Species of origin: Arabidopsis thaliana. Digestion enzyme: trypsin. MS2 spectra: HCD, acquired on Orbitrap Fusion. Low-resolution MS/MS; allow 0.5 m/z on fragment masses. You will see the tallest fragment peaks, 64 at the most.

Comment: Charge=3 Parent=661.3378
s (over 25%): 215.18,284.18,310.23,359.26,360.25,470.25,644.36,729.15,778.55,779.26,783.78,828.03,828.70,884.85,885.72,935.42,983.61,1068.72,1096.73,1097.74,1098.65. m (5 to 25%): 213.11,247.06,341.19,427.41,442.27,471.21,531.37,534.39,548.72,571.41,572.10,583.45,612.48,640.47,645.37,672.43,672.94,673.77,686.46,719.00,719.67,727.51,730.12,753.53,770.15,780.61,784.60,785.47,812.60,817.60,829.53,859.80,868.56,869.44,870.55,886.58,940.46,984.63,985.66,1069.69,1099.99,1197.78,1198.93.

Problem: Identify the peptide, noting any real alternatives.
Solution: IVSDRNPSNLPWGELGID
P(correct): 99%
Next best: nothing close

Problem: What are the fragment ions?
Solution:
m/z 1096.73: b10
m/z 1097.74: b10 M+1
m/z 935.42: y17²⁺
m/z 983.61: b9
m/z 783.78: b14²⁺
m/z 984.63: b9 M+1
m/z 213.11: b2
m/z 869.44: b8
m/z 868.56: b16²⁺
m/z 247.06: y2
m/z 719.00: b13²⁺
m/z 571.41: b5
m/z 548.72: b10²⁺

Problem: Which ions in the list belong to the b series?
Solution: b2, b5, b8, b9, b10, b13, b14 and b16.

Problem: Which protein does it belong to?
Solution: Glyceraldehyde-3-phosphate dehydrogenase GAPA2, chloroplastic (GAPA2, Q9LPW0), residues 139 to 156 (other genes whose proteins hold it: 1).

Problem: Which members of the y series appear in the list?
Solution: y2 and y17.